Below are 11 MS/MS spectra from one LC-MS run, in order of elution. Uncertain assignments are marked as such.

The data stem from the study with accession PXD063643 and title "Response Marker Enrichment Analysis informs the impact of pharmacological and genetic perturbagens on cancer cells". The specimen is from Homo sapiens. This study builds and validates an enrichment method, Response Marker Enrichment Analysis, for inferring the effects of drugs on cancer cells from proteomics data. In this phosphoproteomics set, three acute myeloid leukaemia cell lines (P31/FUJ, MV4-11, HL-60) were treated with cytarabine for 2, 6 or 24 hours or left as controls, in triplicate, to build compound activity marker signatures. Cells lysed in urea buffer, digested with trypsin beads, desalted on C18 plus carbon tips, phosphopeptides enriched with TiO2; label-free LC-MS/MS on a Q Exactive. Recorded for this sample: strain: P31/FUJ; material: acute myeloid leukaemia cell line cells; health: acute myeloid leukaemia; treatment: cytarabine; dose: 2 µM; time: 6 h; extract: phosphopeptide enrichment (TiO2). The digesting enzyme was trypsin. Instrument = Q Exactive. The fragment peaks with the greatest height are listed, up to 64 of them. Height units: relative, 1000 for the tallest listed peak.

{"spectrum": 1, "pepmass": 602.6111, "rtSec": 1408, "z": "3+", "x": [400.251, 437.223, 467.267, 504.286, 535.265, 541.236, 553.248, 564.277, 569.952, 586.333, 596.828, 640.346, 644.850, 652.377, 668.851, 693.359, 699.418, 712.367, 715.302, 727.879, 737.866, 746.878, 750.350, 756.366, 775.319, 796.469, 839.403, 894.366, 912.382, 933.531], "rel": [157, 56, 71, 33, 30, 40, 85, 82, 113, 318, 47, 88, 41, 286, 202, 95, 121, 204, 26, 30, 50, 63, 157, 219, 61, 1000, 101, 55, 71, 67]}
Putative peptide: SQS(ph)SGSSATHPISVPGAR
Confidence: uncertain
Runners-up: S(ph)QSSGSSATHPISVPGAR - uncertain; SQSS(ph)GSSATHPISVPGAR - outside chance
The doubt is over which residue is modified.
Matched peaks (first sequence):
467.267	y9²⁺
569.952	parent-H3PO4³⁺
586.333	y6
596.828	y12²⁺
640.346	y13²⁺
668.851	y14²⁺
699.418	y7
712.367	y15²⁺
746.878	y16-H3PO4²⁺
775.319	b9-H3PO4
796.469	y8
912.382	b10-H3PO4
933.531	y9

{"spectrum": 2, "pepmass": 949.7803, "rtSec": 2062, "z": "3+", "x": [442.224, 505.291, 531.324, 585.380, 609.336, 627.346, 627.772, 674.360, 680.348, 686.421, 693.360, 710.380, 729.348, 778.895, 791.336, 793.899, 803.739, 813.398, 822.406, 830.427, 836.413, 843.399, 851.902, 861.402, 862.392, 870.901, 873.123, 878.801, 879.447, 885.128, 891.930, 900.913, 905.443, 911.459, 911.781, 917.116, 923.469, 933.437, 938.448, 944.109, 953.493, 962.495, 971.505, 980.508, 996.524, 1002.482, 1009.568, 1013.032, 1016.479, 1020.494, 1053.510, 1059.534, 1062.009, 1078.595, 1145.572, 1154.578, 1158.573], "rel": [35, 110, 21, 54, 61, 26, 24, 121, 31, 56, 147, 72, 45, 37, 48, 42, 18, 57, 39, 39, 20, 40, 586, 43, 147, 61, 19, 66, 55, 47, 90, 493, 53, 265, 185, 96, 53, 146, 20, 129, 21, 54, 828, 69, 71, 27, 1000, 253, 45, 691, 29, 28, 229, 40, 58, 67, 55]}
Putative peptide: QDVVGKT(ph)PPSTTVGSHS(ph)PPETPVLTR
Confidence: probable
Runners-up: QDVVGKT(ph)PPSTTVGS(ph)HSPPETPVLTR - outside chance
The doubt is over which residue is modified.
Matched peaks (first sequence):
442.224	b4
505.291	y9²⁺
585.380	y5
609.336	b6-H2O
627.346	b6
680.348	y13-H3PO4²⁺
686.421	y6
710.380	b7-H3PO4
729.348	y13²⁺
791.336	b7-NH3
870.901	b17-H3PO4²⁺
917.116	parent-H3PO4³⁺
944.109	parent-NH3³⁺
971.505	y19-H3PO4²⁺
1002.482	b9
1009.568	y9
1020.494	y19²⁺
1062.009	y20-H3PO4²⁺
1078.595	y10-H3PO4
1154.578	y22-H3PO4²⁺
1158.573	y10-H2O

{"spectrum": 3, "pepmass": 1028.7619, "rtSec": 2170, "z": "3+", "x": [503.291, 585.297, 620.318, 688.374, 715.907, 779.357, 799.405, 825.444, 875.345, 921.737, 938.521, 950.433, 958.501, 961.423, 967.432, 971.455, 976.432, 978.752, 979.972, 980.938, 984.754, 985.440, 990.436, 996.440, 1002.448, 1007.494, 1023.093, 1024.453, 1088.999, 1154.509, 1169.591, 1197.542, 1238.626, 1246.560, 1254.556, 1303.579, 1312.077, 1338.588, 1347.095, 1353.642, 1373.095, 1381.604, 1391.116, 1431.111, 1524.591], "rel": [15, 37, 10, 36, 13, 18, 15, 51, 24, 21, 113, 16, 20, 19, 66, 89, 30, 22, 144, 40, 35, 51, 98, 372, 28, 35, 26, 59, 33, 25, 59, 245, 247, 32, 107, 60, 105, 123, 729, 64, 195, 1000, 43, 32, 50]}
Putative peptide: SHS(ph)ANDSEEFFREDDGGADLHNATNLR
Confidence: uncertain
Runners-up: S(ph)HSANDSEEFFREDDGGADLHNATNLR - outside chance
The doubt is over which residue is modified.
Matched peaks (first sequence):
503.291	y4
688.374	y6
825.444	y7
938.521	y8
1023.093	parent-NH3³⁺
1088.999	y19²⁺
1238.626	y12
1254.556	y22²⁺
1338.588	y24-NH3²⁺
1347.095	y24²⁺
1353.642	y13
1381.604	y25-H3PO4²⁺

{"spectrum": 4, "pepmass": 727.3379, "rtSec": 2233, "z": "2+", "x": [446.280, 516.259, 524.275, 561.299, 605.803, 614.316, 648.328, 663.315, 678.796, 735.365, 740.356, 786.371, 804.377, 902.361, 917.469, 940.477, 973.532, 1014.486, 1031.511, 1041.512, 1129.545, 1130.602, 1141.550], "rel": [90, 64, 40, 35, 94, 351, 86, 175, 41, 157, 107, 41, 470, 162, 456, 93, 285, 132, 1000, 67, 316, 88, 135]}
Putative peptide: GAPVNIS(ph)SSDLTGR
Confidence: secure
Matched peaks:
446.280	y4
516.259	y10-H3PO4²⁺
561.299	y5
614.316	y12-H3PO4²⁺
648.328	y6
663.315	y12²⁺
735.365	y7
804.377	y8-H3PO4
902.361	y8
917.469	y9-H3PO4
1031.511	y10-H3PO4
1130.602	y11-H3PO4

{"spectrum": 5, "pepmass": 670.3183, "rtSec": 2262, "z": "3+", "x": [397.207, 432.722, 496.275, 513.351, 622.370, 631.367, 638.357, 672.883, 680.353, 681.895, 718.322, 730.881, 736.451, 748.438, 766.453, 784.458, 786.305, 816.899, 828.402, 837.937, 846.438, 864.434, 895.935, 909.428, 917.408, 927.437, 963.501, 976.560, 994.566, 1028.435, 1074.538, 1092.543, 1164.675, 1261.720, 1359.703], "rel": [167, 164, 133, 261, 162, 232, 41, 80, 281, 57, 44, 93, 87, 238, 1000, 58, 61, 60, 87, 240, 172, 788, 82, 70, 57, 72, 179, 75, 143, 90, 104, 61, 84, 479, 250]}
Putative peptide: SMGTGDTPGLEVPSS(ph)PLRK
Confidence: uncertain
Runners-up: SMGTGDTPGLEVPS(ph)SPLRK - uncertain
The doubt is over which residue is modified.
Matched peaks (first sequence):
397.207	internal PGLE
432.722	y7²⁺
496.275	internal PGLEV
513.351	y4
631.367	y12-H3PO4²⁺
680.353	y5
681.895	y13-H3PO4²⁺
730.881	y13²⁺
766.453	y7-H3PO4
786.305	b9-H2O
816.899	y15²⁺
846.438	y7-H2O
864.434	y7
895.935	y17²⁺
917.408	b10
963.501	y8
994.566	y9-H3PO4
1028.435	b11-H2O
1074.538	y9-H2O
1092.543	y9
1164.675	y11-H3PO4
1261.720	y12-H3PO4
1359.703	y12

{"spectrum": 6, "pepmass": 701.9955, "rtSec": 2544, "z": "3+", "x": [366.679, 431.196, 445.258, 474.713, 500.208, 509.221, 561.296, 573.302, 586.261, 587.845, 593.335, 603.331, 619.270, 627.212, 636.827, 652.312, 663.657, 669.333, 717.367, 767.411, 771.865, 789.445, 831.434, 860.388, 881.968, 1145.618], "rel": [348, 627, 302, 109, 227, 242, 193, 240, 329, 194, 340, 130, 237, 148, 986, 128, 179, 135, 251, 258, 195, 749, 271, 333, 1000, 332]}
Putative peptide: THDHQLESSLS(ph)PVEVFAK
Confidence: favoured
Runners-up: THDHQLESS(ph)LSPVEVFAK - outside chance
The doubt is over which residue is modified.
Matched peaks (first sequence):
366.679	b6²⁺
431.196	b7²⁺
474.713	b8²⁺
509.221	b9-H2O²⁺
573.302	y11-H3PO4²⁺
593.335	y5
619.270	b5
669.333	parent-H3PO4³⁺
771.865	b14-H3PO4²⁺
789.445	y7
1145.618	y11-H3PO4

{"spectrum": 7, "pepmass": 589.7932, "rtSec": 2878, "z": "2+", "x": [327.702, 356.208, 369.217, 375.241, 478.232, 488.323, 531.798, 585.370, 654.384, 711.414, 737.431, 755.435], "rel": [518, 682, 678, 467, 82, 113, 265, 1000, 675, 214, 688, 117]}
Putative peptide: (pyro)-QITTS(ph)PITVR
Confidence: probable
Matched peaks:
327.702	y6-H3PO4²⁺
375.241	y3
488.323	y4
585.370	y5
654.384	y6-H3PO4
755.435	y7-H3PO4

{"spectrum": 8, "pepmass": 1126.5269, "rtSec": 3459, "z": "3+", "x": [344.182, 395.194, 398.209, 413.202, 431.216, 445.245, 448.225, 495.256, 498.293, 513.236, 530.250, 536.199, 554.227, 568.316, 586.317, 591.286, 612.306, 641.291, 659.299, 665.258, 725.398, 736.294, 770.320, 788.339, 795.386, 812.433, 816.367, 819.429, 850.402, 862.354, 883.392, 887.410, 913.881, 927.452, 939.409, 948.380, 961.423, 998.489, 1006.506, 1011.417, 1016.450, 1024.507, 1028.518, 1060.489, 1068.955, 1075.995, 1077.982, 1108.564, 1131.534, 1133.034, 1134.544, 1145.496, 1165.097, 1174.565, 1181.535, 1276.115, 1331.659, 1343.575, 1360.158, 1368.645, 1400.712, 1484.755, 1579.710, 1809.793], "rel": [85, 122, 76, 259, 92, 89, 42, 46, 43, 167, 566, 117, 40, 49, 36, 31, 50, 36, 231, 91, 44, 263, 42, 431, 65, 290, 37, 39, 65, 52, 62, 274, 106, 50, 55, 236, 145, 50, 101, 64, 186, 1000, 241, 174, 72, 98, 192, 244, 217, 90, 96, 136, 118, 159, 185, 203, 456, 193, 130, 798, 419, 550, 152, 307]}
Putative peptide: IETSIGQSTVIIDLTEDS(ph)NEQPDSLVDHNK
Confidence: probable
Runners-up: IETSIGQSTVIIDLT(ph)EDSNEQPDSLVDHNK - outside chance
The doubt is over which residue is modified.
Matched peaks (first sequence):
344.182	b3
398.209	y3
413.202	b4-H2O
431.216	b4
513.236	y4
612.306	y5
725.398	y6
795.386	y7-NH3
812.433	y7
927.452	y8
1006.506	y9-H2O
1024.507	y9
1075.995	y19-H3PO4²⁺
1134.544	y10-H2O
1181.535	y20²⁺
1276.115	y23-H3PO4²⁺
1368.645	y25-H3PO4²⁺
1579.710	y14-H3PO4
1809.793	y16-H3PO4

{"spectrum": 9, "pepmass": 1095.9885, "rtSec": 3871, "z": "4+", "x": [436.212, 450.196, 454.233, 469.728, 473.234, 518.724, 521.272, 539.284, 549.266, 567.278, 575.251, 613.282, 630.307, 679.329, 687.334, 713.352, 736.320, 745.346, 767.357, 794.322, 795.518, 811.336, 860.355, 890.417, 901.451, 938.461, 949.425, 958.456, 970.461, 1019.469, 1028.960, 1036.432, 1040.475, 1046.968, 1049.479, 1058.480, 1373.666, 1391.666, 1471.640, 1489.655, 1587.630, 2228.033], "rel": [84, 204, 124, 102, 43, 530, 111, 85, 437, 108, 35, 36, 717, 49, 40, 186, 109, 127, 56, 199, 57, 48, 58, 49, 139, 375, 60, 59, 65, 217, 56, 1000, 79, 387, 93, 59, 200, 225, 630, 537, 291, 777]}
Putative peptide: FATSLPHFPGC(cam)AGPTEDELSLPEGPSVPSS(ph)SLPQT(ph)PEQEK
Confidence: outside chance
Runners-up: FATSLPHFPGC(cam)AGPTEDELSLPEGPSVPS(ph)SSLPQT(ph)PEQEK - outside chance; FATSLPHFPGC(cam)AGPTEDELSLPEGPSVPSSS(ph)LPQT(ph)PEQEK - outside chance
The doubt is over which residue is modified.
Matched peaks (first sequence):
469.728	y8-H3PO4²⁺
518.724	y8²⁺
567.278	internal PEGPSV
613.282	y5-NH3
630.307	y5
713.352	y6-H3PO4
794.322	y13²⁺
811.336	y6
901.451	b8
938.461	y8-H3PO4
1036.432	y8
1489.655	y13-H3PO4
1587.630	y13
2228.033	b21

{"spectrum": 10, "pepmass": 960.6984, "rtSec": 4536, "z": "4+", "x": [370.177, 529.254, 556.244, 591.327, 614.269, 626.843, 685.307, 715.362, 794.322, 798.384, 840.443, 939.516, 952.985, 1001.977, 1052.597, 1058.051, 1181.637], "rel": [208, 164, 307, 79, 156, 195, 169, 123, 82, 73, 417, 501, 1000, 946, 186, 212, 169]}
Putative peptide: VAGEGALELVLEAAGAPTSTAAPEAGEDEGPPS(ph)PGKTEPS
Confidence: uncertain
Matched peaks:
715.362	y7
840.443	b9
939.516	b10
1052.597	b11
1181.637	b12

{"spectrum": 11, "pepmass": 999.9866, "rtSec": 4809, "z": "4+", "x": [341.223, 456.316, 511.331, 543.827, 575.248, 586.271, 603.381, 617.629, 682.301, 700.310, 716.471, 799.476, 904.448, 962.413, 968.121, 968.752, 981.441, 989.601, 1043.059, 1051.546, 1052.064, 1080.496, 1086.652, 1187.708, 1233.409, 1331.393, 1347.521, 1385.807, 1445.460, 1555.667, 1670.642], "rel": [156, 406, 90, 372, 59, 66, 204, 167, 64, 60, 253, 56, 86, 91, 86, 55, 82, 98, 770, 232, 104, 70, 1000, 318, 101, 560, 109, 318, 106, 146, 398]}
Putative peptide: ILLPSFQDS(ph)EDDDDILPNM(ox)DKNPTTPSSVIFPLVK
Confidence: uncertain
Runners-up: ILLPS(ph)FQDSEDDDDILPNM(ox)DKNPTTPSSVIFPLVK - outside chance
The doubt is over which residue is modified.
Matched peaks (first sequence):
456.316	y4
543.827	y10²⁺
575.248	internal PSFQD
603.381	y5
716.471	y6
799.476	b7
989.601	y9
1086.652	y10
1187.708	y11
1385.807	y13
1670.642	b14